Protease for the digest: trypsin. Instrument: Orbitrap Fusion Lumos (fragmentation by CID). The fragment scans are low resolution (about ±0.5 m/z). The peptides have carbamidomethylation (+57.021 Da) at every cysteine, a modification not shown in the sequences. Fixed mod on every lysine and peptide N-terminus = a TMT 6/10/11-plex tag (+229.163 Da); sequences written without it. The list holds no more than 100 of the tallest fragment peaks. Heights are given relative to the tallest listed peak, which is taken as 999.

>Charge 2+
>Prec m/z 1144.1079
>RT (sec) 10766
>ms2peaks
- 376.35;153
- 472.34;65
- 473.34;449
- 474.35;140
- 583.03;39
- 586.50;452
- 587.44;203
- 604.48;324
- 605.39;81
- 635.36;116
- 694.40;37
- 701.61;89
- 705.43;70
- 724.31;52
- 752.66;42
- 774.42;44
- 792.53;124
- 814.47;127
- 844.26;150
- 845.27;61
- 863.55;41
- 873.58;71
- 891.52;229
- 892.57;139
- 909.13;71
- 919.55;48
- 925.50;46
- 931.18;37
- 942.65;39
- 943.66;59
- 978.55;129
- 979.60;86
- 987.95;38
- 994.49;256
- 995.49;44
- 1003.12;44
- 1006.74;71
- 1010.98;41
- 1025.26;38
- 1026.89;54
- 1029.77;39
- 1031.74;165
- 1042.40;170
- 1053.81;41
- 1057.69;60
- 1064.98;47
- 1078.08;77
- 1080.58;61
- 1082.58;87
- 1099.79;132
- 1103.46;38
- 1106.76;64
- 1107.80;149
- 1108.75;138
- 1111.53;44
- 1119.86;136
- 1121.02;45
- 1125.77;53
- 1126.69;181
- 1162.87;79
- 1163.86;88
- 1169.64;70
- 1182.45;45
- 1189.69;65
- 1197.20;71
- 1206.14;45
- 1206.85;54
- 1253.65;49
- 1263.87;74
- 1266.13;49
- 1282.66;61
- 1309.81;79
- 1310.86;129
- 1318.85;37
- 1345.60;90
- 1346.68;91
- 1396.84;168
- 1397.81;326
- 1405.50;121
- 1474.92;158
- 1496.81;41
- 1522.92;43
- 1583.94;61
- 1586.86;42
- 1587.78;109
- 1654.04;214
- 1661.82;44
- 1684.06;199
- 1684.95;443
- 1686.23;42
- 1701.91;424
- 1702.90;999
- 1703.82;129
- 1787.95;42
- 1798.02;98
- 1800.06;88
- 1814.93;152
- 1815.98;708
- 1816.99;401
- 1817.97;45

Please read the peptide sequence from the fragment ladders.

With m/z 1144.1079 and charge 2+, the precursor has a neutral mass of 2286.201 Da.

In the y series, reading runs from the C-terminus and begins at water plus a proton (19.018):
y1 376.35: +357.33 = K(+229.16)
y2 473.34: +96.99 = P
y3 586.50: +113.16 = L/I
y4 701.61: +115.11 = D
y5 814.47: +112.86 = L/I
y6 942.65: +128.18 = Q
y8 1162.87: +220.22 = a gap consistent with G + Y
y9 1309.81: +146.94 = F
y10 1396.84: +87.03 = S
y(n) 1684.06: +287.22 = a gap consistent with M + R, or T + W
How far from the last y ion to MH+? 603.15 = an open gap

b series, read from the N-terminus, beginning at a proton (1.007):
b(n) 604.48: +603.47 = an open gap
b(n) 705.43: +100.95 = T
b(n) 792.53: +87.10 = S
b(n) 891.52: +98.99 = V
b(n) 978.55: +87.03 = S
b(n) 1345.60: +367.05 = an open gap
b(n) 1586.86: +241.26 = a gap consistent with L/I + Q
b(n) 1701.91: +115.05 = D
b(n) 1814.93: +113.02 = L/I
From the end of the b ladder to the whole peptide (MH+, less water): 454.27 = a gap consistent with K(+229.16) + P

From these steps alone: (603.47 Da)TSVSF(220.22 Da)QLDLPK. I and L are not distinguished.

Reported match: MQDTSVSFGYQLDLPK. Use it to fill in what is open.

603.47 Da is [TMT6plex]-MQD, whose residues add up to 603.289.
220.22 Da is GY, whose residues add up to 220.085.
Whole peptide: calculated 2286.197 Da, measured 2286.201.

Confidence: very high, 99%
Annotation: 376.35: y1, 472.34: b2-NH3, 473.34: y2, 474.35: y2 isotope, 586.50: y3, 587.44: y3 isotope, 604.48: b3, 605.39: b3 isotope, 701.61: y4, 705.43: b4, 774.42: b5-H2O, 792.53: b5, 814.47: y5, 863.55: a6, 873.58: b6-H2O, 891.52: b6, 892.57: b6 isotope, 942.65: y6, 978.55: b7, 979.60: b7 isotope, 1162.87: y8, 1309.81: y9, 1345.60: b10, 1346.68: b10 isotope, 1396.84: y10, 1586.86: b12, 1684.06: y13, 1701.91: b13, 1798.02: b14-NH3, 1814.93: b14